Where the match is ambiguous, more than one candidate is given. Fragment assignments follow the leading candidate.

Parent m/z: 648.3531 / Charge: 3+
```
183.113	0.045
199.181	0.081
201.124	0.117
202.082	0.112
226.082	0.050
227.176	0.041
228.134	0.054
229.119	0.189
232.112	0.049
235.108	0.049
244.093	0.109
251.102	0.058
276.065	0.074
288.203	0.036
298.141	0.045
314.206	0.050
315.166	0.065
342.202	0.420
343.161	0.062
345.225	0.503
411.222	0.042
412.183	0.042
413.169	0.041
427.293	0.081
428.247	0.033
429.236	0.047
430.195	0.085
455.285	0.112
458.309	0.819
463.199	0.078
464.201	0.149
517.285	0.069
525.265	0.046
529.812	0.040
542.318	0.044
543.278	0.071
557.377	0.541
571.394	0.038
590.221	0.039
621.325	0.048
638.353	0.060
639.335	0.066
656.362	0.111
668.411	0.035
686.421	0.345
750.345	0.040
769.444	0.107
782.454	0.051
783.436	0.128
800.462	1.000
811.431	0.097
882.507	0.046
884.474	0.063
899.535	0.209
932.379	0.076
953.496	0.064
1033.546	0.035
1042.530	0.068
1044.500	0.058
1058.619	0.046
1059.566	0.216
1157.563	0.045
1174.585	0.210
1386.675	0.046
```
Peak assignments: 288.203 y2, 345.225 y3, 458.309 y4, 557.377 y5, 686.421 y6, 800.462 y7, 899.535 y8, 1059.566 y9, 1174.585 y10, 229.119 b2, 342.202 b3, 455.285 b4, 542.318 b5, 656.362 b6, 769.444 b7, 884.474 b8, 1044.500 b9, 668.411 y6-18, 782.454 y7-18, 783.436 y7-17, 882.507 y8-17, 1042.530 y9-17, 1157.563 y10-17, 638.353 b6-18, 639.335 b6-17, 201.124 a2, 314.206 a3, 427.293 a4, 199.181 int II-28, 202.082 int SN, 226.082 int NE-18, 227.176 int II, 228.134 int NL, 244.093 int NE, 276.065 int DC(+57.02), 315.166 int ISN, 343.161 int NLD, 429.236 int N(+0.98)IIS, 430.195 int SNLD
Proposed peptide: LN(+0.98)IISNLDC(+57.02)VNEVIGIR
Confidence: 99%
Other contenders: none found
Molecular formula: C83H143N23O28S
Calculated mass: 1942.0194 Da
Bond coverage: 14 of 16
Order not shown by the fragments: L1-N2, I16-R17

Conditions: The biological material was derived from Homo sapiens. Experimental condition: run type: fraction series; material: cell lysate tryptic digest; method: 2D SCX-RP UHPLC-MS/MS, long gradients; fraction: SCX 10 mM salt step. Digest: trypsin. Fragmentation by HCD.